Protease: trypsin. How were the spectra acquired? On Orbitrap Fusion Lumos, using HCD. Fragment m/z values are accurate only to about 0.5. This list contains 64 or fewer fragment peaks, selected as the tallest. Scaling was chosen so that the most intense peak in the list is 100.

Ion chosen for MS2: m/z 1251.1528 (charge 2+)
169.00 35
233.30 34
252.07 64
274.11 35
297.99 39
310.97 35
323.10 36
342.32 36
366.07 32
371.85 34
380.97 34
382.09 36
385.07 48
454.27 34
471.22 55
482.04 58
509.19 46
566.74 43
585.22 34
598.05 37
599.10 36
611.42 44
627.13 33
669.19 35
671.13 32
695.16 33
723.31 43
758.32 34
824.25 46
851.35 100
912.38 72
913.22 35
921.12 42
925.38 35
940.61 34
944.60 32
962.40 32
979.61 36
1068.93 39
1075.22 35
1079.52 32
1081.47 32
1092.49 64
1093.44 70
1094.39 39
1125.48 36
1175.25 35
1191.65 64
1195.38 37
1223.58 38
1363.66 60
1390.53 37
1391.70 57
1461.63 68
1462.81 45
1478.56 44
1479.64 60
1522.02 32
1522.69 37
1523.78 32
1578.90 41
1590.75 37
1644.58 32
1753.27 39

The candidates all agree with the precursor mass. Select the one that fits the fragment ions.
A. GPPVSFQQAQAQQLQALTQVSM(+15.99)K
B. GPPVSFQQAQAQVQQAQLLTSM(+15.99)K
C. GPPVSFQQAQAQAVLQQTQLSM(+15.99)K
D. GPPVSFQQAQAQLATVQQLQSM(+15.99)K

Option: C; peptide: GPPVSFQQAQAQAVLQQTQLSM(+15.99)K.

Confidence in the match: 90%
Peak identities:
* 252.07 = b3
* 380.97 = y3
* 585.22 = b6
* 723.31 = y6
* 851.35 = y7
* 912.38 = b9
* 913.22 = b9+i
* 1092.49 = y9
* 1093.44 = b11-H2O
* 1094.39 = b11-H2O+i
* 1125.48 = y20^2
* 1191.65 = y10
* 1390.53 = y12
* 1461.63 = y13
* 1462.81 = y13+i
* 1522.69 = b15
* 1523.78 = b15+i